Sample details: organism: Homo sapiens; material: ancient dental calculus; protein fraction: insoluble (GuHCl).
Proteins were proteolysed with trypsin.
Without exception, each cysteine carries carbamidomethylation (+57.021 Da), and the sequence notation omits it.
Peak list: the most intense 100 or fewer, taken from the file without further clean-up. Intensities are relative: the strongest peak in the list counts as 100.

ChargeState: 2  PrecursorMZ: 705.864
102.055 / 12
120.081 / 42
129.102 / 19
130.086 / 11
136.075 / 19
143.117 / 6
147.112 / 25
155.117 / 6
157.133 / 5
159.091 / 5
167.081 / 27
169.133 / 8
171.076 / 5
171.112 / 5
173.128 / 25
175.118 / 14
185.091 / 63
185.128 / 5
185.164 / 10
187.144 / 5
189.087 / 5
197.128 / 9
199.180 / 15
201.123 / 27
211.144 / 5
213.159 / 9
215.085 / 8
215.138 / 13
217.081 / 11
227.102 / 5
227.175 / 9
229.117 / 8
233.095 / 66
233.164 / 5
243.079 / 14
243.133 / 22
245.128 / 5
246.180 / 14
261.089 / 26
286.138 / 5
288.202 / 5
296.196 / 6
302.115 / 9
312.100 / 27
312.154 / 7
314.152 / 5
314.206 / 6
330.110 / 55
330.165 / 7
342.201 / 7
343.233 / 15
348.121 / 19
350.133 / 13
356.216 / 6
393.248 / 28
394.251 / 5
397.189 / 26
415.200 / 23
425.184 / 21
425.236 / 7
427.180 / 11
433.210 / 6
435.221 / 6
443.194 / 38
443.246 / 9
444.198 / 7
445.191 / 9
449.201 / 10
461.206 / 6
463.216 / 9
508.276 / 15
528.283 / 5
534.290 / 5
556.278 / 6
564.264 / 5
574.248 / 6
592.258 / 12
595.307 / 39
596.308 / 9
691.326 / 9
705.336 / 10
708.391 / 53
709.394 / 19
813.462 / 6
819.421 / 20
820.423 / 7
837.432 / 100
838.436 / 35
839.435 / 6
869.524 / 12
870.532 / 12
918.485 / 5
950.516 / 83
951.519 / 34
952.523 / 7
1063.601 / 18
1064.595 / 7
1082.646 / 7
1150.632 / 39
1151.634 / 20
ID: EMSLIELSDFVK (99%)
Mods: none; Bonds covered: 10 of 11; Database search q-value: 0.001; Observed mass: 1409.713 Da; Order not fixed by the main ion series: E1-M2
Fragment matches: 837.432 [y7], 950.516 [y8], 233.095 [a2], 330.110 [b3-H2O], 708.391 [y6], 120.081 [F immonium], 1150.632 [y10], 595.307 [y5], 443.194 [b4-H2O], 838.436 [y7 M+1], 951.519 [y8 M+1], 393.248 [y3], 201.123 [internal SL], 261.089 [b2], 147.112 [y1], 173.128 [internal SL-CO], 243.133 [internal IE], 1151.634 [y10 M+1], 819.421 [y7-H2O], 129.102 [y1-H2O], 709.394 [y6 M+1], 348.121 [b3], 1063.601 [y9], 199.180 [internal LI-CO], 508.276 [y4], 246.180 [y2], 243.079 [b2-H2O], 350.133 [internal SDF], 215.138 [internal IE-CO], 102.055 [a1], 130.086 [y1-NH3], 449.201 [internal SDFV], 596.308 [y5 M+1], 443.246 [internal SLIE], 445.191 [internal ELSD], 227.175 [internal LI], 463.216 [internal LSDF], 952.523 [y8 M+2], 1064.595 [y9 M+1], 820.423 [y7-H2O M+1], 312.154 [internal ELS-H2O], 330.165 [internal ELS], 444.198 [b4-H2O M+1], 556.278 [b5-H2O], 433.210 [a4], 461.206 [b4], 314.206 [internal SLI], 839.435 [y7 M+2], 356.216 [internal LIE], 296.196 [internal SLI-H2O], 394.251 [y3 M+1]